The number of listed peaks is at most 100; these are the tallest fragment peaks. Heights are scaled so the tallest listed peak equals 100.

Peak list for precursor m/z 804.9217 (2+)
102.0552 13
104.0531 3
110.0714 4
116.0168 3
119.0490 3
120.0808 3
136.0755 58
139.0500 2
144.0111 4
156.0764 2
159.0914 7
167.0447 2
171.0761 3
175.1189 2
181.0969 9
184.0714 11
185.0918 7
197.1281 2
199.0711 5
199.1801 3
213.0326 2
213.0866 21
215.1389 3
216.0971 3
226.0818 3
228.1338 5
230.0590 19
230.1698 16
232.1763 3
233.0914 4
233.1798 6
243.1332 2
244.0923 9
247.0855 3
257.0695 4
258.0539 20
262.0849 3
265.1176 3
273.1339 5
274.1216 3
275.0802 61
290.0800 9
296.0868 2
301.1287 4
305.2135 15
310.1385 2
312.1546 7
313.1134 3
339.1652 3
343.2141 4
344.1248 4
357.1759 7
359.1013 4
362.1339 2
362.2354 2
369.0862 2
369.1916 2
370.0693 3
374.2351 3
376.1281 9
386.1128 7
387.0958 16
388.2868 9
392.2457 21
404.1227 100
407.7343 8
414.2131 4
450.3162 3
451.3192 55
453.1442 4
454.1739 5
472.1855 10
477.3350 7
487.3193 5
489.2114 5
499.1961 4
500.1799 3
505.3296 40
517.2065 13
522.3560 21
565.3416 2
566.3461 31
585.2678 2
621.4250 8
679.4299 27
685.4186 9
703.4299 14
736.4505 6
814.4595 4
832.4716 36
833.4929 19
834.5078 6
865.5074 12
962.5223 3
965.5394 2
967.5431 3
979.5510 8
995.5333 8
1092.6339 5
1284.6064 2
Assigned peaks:
y1 +K(+304.21)	451.3192
y2 +D	566.3461
y3 +L	679.4299
y4 +W	865.5074
y5 +N	979.5510
y6 +I	1092.6339
b2 +C(+57.02)N	275.0802
b3 +E	404.1227
b4 +I	517.2065
y5-NH3	962.5223
b2-H2O	257.0695
b2-NH3	258.0539
b3-H2O	386.1128
b3-NH3	387.0958
b4-H2O	499.1961
b4-NH3	500.1799
a2	247.0855
a3	376.1281
a4	489.2114
int(NEI-H2O)	339.1652
int(NEI)	357.1759
int(INW)	414.2131
imm(E)	102.0552
imm(W)	159.0914
cleaved tag	305.2135
Call: C(+57.02)NEIINWLDK(+304.21)
P(correct): 0.99
Calculated monoisotopic mass: 1607.8302 Da | Precursor error: -0.9 ppm | Intensity explained: 44% | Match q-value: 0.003 | Protein's organism: Homo sapiens | Measured neutral mass: 1607.829 Da | Stretches of unproven order: C1-N2

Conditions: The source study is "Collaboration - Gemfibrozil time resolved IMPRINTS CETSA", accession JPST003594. The biological material was derived from Homo sapiens. Sample conditions: strain: PC3; fraction: 8. The peptides result from digestion with trypsin. The measurements used Q Exactive as the mass spectrometer and HCD for fragmentation.